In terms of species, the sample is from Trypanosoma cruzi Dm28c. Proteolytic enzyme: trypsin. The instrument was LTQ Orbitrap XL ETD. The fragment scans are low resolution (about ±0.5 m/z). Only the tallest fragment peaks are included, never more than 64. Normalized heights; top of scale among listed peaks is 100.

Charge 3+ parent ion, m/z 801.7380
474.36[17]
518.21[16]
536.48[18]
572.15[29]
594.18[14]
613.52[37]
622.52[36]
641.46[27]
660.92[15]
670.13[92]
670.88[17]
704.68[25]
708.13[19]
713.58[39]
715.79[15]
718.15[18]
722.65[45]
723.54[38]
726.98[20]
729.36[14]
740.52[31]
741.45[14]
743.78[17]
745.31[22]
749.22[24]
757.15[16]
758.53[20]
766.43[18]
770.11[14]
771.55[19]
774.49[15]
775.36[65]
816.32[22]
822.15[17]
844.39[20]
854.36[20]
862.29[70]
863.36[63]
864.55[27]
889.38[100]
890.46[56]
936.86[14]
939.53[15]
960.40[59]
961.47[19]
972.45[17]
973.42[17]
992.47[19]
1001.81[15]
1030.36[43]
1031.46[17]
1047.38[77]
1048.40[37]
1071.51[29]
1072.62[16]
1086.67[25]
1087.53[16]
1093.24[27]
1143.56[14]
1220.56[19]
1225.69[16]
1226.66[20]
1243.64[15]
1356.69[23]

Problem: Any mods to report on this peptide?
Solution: No.

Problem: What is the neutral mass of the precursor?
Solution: 2402.192 Da, from (m/z − 1.00728) × 3.

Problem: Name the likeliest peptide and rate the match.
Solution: VTSTENIVQVATISANGDEELGR
Confidence in the match: high, 99%
Next best: none close

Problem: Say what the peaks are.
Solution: 474.36 = y4+, 518.21 = b5+, 613.52 = b12-H2O++, 622.52 = b12++, 713.58 = b14-H2O++, 722.65 = b14++, 745.31 = b7+, 775.36 = y7+, 844.39 = b8+, 889.38 = y8+, 890.46 = y8+ iso1, 960.40 = y9+, 961.47 = y9+ iso1, 972.45 = b9+, 1030.36 = b20++ or y10-NH3+, 1047.38 = y10+, 1048.40 = y10+ iso1, 1071.51 = b10+, 1072.62 = b10+ iso1, 1086.67 = b21++, 1243.64 = b12+, 1356.69 = b13+

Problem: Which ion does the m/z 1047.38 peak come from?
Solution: m/z 1047.38 represents y10+, namely the last 10 residues (SANGDEELGR), charge 1+.

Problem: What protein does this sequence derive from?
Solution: Chaperonin HSP60, mitochondrial (HSP60, Q95046), residues 145 to 167; it is shared, with other genes numbering 16.

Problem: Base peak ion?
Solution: At m/z 889.38 the ion is y8+, which denotes the last 8 residues (NGDEELGR), charge 1+.

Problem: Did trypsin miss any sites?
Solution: Missed cleavages: none.